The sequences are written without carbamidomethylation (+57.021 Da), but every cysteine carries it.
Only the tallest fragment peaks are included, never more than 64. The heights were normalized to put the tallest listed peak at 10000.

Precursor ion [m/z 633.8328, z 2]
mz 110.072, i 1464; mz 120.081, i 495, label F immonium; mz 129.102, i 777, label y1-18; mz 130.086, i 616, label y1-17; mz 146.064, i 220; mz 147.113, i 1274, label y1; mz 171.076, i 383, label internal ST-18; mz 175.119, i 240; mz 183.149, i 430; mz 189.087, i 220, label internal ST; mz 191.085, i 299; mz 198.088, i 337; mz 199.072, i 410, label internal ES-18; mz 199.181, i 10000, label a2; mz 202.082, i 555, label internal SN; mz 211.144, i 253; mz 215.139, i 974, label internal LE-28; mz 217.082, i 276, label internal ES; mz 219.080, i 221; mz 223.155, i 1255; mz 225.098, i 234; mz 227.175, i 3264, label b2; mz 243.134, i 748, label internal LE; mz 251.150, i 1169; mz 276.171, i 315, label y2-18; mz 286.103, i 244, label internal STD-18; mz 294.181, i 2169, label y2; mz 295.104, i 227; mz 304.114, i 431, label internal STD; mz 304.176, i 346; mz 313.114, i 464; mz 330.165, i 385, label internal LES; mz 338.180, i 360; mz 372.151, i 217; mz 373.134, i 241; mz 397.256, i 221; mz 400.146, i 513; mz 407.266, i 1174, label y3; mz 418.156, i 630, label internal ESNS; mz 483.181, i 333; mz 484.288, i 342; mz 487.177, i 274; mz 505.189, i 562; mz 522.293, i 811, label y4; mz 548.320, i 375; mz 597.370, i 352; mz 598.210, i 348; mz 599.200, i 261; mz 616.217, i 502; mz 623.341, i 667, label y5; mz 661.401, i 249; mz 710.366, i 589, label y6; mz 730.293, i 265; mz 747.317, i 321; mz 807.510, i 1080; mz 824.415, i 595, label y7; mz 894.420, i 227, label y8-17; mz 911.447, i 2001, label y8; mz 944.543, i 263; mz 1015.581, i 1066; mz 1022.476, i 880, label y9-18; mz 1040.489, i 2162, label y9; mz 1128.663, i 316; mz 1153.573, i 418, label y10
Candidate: LLESNSTDIFK, almost certain
Modifications: none
Chemical formula: C56H91N13O20
Calculated monoisotopic mass: 1265.6503 Da
Error: +0.6 ppm
Explained intensity: 68%
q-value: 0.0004
Order not fixed by the main ion series: none

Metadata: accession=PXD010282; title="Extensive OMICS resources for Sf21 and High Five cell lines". Species in the dataset: Spodoptera frugiperda and Trichoplusia ni. Experimental condition: strain: Sf21; material: cells; extract: tryptic peptides, high pH reversed-phase prefractionated; method: MaxQuant Andromeda peak list, HCD FTMS. The protease here was trypsin. Note that fragments of known charge are reported as if singly charged.